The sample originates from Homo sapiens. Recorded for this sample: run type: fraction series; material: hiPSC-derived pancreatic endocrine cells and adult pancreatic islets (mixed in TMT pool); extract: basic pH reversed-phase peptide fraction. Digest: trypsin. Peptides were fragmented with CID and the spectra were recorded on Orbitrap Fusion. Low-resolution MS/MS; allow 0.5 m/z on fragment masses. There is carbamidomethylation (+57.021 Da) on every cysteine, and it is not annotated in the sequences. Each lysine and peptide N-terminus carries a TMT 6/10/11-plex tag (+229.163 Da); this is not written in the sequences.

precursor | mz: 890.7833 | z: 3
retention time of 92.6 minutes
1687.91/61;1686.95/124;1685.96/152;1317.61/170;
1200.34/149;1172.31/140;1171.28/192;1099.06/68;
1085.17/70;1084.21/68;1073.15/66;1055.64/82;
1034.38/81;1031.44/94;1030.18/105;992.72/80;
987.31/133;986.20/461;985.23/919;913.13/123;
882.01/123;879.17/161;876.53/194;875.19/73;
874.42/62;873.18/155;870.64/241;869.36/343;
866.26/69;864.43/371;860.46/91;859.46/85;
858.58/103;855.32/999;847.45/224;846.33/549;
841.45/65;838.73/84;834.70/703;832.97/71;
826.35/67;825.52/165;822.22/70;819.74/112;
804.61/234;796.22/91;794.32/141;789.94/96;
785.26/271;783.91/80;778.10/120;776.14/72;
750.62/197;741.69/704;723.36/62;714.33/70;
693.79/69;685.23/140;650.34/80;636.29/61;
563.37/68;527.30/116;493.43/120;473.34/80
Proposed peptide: SM(ox)VSPVPSPTGTISVPNSCPASPR (prob. 90%)
Formula: C110[13C]4H189N30[15N]O38S2 | Error: -2.8 ppm | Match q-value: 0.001 | From protein: Forkhead box protein K1 (FOXK1, P85037) | Species: Homo sapiens | Precursor neutral mass: 2669.328 Da
Fragment matches: 493.43 y_9²⁺, 527.30 y_5, 563.37 b_3, 650.34 b_4, 741.69 b_13-H2O²⁺, 750.62 b_13²⁺, 794.32 b_14²⁺, 834.70 b_15-H2O²⁺, 846.33 b_6, 847.45 b_6 M+1, 855.32 y_17-H2O²⁺, 864.43 y_17²⁺, 913.13 y_18²⁺, 985.23 y_9, 986.20 y_9 M+1, 992.72 b_18²⁺, 1084.21 y_10, 1171.28 y_11, 1172.31 y_11 M+1, 1685.96 b_15, 1686.95 b_15 M+1